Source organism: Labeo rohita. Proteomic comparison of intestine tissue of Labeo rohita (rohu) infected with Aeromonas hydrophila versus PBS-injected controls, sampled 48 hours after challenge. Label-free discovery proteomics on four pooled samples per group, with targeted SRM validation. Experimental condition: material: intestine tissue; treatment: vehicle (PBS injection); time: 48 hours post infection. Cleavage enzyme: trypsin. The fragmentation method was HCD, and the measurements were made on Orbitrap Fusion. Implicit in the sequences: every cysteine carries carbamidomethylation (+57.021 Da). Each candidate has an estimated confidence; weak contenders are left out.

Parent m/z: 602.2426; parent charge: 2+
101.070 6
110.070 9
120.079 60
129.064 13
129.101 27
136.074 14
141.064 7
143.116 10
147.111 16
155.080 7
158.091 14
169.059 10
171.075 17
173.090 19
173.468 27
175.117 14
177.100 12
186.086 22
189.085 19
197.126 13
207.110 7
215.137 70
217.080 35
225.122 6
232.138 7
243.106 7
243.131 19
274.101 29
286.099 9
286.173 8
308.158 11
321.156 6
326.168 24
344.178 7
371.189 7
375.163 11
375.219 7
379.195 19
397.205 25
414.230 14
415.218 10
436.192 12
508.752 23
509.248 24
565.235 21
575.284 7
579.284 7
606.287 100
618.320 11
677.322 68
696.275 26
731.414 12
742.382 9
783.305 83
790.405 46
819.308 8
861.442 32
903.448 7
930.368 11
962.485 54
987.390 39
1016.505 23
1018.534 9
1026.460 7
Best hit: TDGFSMETCR, 0.99
Monoisotopic mass: 1202.4696 Da
Precursor mass error: +0.9 ppm
Share of listed intensity explained: 28%
Cleavages seen: 7 of 9
Neutral mass: 1202.471 Da
Residues whose order the peaks leave open: T1-D2, T8-C9
Peak identities:
- 783.31: y6
- 120.08: Imm-F
- 987.39: y8
- 217.08: b2
- 274.10: b3
- 696.28: y5
- 565.24: y4
- 189.09: a2
- 158.09: y1-NH3
- 175.12: y1
- 436.19: y3
- 930.37: y7